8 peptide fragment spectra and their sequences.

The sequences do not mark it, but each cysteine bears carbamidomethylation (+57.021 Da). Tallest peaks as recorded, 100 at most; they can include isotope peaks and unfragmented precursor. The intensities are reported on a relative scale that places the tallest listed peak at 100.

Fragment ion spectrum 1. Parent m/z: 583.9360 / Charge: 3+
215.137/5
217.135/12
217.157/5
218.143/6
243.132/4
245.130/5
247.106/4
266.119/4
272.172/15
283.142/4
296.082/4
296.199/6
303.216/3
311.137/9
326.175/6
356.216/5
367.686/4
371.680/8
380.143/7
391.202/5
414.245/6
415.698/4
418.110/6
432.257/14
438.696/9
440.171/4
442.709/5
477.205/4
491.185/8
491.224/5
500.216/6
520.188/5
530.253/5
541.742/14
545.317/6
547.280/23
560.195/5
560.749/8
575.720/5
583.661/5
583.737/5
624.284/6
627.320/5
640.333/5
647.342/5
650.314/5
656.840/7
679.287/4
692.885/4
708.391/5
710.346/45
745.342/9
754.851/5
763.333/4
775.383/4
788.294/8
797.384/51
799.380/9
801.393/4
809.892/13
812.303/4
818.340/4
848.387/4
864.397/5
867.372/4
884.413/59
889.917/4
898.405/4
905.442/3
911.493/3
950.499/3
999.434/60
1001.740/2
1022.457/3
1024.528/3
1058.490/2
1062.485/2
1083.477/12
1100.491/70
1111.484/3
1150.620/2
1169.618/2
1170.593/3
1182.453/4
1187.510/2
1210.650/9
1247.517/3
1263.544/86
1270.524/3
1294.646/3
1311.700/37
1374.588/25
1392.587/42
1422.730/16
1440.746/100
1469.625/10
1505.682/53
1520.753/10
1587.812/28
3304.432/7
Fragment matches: 1263.544 y(10) | 1100.491 y(9) | 999.434 y(8) | 884.413 y(7) | 1505.682 y(12) | 797.384 y(6) | 710.346 y(5) | 1392.587 y(11) | 1374.588 y(11)-H2O | 547.280 y(4) | 432.257 y(3) | 541.742 y(9)-H2O 2+ | 809.892 y(13) 2+ | 1083.477 y(9)-NH3 | 217.135 a(2) | 380.143 internal-YTD | 500.216 y(8) 2+ | 414.245 y(3)-H2O | 530.253 y(4)-NH3 | 442.709 y(7) 2+ | 215.137 internal-LE-CO | 245.130 b(2) | 491.224 y(8)-H2O 2+ | 650.314 b(5) | 356.216 internal-LLE | 243.132 internal-LE | 848.387 b(7)-H2O | 867.372 y(7)-NH3 | 303.216 y(2) | 1022.457 b(9)-H2O
ID: MLLEYTDSSYDEKR - 99%

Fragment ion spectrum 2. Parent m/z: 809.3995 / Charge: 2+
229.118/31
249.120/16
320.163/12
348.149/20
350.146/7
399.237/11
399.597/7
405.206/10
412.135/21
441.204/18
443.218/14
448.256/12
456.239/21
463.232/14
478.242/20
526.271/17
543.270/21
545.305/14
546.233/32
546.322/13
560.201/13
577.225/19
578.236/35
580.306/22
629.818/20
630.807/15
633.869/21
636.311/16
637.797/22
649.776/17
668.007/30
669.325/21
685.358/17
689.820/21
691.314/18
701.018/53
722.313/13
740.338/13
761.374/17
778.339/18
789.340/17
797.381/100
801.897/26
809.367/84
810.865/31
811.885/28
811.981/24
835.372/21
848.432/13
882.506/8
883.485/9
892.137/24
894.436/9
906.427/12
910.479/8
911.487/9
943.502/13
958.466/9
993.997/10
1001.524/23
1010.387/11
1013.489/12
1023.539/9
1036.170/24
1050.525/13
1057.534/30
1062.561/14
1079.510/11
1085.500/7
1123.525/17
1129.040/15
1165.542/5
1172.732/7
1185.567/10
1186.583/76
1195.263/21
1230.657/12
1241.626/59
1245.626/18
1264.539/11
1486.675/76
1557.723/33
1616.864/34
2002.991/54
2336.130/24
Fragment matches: 797.381 y(6) | 1186.583 b(10) | 1057.534 y(8) | 691.314 b(6)-NH3 | 545.305 y(4) | 958.466 b(8) | 910.479 y(7)
ID: STSERFLHDLEQR - 90%

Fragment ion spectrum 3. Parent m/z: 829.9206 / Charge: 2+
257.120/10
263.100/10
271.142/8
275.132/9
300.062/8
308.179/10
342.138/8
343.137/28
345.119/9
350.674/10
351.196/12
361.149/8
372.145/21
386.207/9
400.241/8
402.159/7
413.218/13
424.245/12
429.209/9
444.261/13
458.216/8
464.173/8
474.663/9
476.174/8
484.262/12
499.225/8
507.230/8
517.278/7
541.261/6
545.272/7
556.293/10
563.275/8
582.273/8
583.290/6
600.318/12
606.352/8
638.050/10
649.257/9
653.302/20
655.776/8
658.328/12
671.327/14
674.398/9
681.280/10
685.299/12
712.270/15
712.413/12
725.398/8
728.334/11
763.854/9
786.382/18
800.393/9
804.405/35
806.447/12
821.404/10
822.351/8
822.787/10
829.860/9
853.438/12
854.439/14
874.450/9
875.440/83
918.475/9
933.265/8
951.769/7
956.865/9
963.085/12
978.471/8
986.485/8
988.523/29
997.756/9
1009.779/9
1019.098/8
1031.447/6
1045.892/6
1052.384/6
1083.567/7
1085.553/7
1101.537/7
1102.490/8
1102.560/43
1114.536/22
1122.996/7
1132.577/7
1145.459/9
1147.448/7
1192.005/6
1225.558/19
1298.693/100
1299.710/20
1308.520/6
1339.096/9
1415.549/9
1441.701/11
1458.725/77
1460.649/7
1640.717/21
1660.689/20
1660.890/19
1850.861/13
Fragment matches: 1298.693 y(12) | 875.440 y(8) | 1458.725 y(13) | 1102.560 y(10) | 804.405 y(7) | 988.523 y(9) | 343.137 b(3)-H2O | 653.302 b(6)-H2O | 786.382 y(7)-H2O | 671.327 b(6) | 1441.701 y(13)-NH3 | 821.404 precursor-NH3 2+ | 345.119 internal-SCP | 458.216 y(4)-H2O | 361.149 b(3) | 1085.553 y(10)-NH3
ID: ISCPVNIASIQEAEK - 90%

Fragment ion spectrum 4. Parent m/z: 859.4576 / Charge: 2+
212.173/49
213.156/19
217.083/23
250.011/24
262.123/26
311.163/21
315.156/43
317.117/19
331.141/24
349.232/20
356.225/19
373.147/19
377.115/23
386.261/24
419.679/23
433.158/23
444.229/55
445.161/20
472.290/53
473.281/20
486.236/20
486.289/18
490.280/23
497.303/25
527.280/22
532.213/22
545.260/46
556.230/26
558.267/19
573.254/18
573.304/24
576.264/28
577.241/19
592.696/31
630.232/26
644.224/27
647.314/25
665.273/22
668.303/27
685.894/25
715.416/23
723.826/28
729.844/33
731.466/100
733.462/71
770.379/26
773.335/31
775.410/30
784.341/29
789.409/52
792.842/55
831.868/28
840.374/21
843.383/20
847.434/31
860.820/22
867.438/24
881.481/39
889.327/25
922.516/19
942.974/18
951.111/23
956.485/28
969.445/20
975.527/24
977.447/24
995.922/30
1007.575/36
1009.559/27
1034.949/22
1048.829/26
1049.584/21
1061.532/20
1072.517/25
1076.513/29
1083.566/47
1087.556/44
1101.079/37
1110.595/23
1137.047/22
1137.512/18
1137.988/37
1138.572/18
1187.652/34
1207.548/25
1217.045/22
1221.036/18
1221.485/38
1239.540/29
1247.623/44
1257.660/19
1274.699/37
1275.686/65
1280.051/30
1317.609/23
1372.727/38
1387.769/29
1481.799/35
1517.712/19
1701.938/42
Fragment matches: 444.229 b(4) | 472.290 y(4) | 1274.699 y(12) | 1187.652 y(11) | 1387.769 y(13) | 331.141 b(3) | 715.416 y(6)-NH3 | 969.445 b(10)-NH3 | 1257.660 y(12)-NH3
ID: MAQLSGNGNILFSPIR - 90%

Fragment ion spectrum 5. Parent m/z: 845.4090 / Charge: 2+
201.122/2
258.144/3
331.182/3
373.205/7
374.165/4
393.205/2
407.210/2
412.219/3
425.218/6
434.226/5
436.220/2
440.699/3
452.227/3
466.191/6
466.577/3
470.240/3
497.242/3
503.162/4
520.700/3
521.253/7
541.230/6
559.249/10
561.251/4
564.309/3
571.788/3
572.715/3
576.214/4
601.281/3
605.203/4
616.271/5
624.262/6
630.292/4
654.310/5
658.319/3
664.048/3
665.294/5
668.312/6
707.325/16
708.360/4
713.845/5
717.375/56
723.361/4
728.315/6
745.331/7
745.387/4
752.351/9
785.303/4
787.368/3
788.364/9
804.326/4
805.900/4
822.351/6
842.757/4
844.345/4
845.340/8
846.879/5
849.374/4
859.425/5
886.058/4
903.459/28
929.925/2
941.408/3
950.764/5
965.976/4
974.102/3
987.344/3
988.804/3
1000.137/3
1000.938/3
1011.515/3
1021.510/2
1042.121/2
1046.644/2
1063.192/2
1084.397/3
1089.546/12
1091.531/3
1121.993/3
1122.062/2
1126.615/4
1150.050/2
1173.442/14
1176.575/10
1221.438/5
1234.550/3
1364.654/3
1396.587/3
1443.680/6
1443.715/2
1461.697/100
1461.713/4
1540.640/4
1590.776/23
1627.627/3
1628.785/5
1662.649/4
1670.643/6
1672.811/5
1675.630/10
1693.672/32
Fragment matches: 1461.697 y(13) | 717.375 y(7) | 903.459 y(8) | 1590.776 y(14) | 1089.546 y(9) | 559.249 internal-PSTSW | 1176.575 y(10) | 745.331 internal-PSTSWW | 521.253 y(5) | 1443.680 y(13)-H2O | 434.226 y(4) | 561.251 internal-TSWW | 601.281 b(6) | 787.368 b(7) | 258.144 y(2)-H2O | 1364.654 y(12) | 470.240 internal-WPVS | 452.227 y(8) 2+ | 201.122 a(2)
ID: VEPSTSWWPVSSAEK - 99%

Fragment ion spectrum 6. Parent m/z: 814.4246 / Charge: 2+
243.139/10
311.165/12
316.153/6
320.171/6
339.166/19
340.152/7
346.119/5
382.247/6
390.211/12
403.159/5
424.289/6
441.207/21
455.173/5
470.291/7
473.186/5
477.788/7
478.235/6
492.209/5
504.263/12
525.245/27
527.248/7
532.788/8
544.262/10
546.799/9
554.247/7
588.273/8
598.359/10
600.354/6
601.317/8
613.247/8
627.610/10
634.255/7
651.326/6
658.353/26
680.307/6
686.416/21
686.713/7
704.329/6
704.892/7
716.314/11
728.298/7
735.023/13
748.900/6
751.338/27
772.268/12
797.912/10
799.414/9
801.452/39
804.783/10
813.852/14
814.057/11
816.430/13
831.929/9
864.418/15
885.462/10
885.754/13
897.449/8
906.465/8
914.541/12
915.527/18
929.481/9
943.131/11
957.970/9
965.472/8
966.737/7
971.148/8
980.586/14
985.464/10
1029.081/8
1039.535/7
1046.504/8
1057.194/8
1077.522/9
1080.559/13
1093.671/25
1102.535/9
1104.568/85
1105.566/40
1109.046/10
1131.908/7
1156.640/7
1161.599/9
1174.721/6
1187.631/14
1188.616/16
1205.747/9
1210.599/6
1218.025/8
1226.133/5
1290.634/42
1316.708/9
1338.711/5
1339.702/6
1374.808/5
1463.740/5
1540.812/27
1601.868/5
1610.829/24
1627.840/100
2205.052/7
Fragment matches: 1627.840 precursor | 801.452 y(7) | 1540.812 y(14) | 658.353 y(11) 2+ | 441.207 b(5) | 686.416 y(6) | 1187.631 y(10)
ID: SPGAQCLLDGLVELR - 90%

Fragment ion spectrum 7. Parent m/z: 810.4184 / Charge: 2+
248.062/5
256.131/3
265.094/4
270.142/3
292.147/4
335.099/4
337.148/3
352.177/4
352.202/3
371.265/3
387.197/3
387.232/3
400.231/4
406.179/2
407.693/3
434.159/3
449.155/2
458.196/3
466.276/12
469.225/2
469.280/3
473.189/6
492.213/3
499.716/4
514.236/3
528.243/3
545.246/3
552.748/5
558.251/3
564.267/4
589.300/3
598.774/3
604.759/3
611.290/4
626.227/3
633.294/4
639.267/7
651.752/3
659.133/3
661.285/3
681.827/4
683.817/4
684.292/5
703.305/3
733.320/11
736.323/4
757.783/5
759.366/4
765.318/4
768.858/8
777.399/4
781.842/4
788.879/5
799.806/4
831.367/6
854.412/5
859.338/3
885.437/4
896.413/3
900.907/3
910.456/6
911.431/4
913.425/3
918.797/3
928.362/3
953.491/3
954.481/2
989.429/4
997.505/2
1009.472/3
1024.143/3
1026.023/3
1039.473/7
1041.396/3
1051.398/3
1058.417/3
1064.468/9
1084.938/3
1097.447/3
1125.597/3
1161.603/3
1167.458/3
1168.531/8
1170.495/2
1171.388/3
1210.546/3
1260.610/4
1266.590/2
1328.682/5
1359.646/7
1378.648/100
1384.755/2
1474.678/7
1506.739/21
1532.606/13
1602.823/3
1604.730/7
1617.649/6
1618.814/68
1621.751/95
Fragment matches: 1378.648 y(12) | 1506.739 y(13) | 1168.531 y(10) | 1039.473 y(9) | 564.267 b(10)-NH3 2+ | 997.505 b(9)-H2O
ID: LKPLEESSMETSLR - 90%

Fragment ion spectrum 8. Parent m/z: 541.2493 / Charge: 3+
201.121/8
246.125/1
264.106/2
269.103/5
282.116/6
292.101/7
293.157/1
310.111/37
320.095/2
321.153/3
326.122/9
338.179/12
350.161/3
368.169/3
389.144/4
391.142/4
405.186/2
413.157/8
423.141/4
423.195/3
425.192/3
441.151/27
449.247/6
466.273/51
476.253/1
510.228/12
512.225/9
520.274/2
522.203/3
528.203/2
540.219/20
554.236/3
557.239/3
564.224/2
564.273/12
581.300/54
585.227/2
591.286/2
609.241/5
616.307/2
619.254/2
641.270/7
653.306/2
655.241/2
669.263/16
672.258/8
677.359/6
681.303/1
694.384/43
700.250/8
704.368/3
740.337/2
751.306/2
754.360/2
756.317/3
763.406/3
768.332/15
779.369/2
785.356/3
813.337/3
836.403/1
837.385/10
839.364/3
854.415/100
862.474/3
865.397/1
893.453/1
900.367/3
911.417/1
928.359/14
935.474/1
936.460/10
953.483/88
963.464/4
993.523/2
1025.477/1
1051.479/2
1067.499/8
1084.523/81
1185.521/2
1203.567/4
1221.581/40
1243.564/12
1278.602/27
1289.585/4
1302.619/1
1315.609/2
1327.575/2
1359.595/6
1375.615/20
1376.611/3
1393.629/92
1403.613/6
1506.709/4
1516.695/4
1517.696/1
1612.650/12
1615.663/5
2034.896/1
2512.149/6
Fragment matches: 854.415 y(6) | 1393.629 y(11) | 953.483 y(7) | 1084.523 y(8) | 581.300 y(4) | 466.273 y(3) | 694.384 y(5) | 1221.581 y(9) | 310.111 internal-DGH | 1278.602 y(10) | 441.151 internal-DGHM | 1375.615 y(11)-H2O | 669.263 b(6) | 768.332 b(7) | 928.359 b(8) | 338.179 y(2) | 564.273 y(4)-NH3 | 837.385 y(6)-NH3 | 936.460 y(7)-NH3 | 512.225 b(9)-H2O 2+ | 201.121 a(2) | 1067.499 y(8)-NH3 | 641.270 a(6) | 677.359 y(5)-NH3 | 449.247 y(3)-NH3 | 269.103 internal-HM | 391.142 internal-MVC | 1506.709 y(12) | 389.144 internal-CLD | 1203.567 y(9)-H2O | 425.192 internal-GHMV | 900.367 a(8) | 1376.611 y(11)-H2O M+1 | 321.153 y(2)-NH3 | 423.195 internal-IDGH | 740.337 a(7) | 528.203 internal-HMVC | 520.274 internal-LDKY | 836.403 y(6)-H2O | 935.474 y(7)-H2O
ID: DIDGHMVCLDKYR - 99%

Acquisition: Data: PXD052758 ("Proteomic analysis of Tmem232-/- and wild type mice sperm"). Biological source: Mus musculus. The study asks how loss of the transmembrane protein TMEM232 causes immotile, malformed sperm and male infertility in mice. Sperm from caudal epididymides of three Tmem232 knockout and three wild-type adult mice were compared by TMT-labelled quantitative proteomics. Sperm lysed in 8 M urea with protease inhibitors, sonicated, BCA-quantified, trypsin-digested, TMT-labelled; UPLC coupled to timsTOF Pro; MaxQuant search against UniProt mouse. Digestion was done with trypsin. The instrument was timsTOF Pro. Note that fragments of known charge are reported as if singly charged.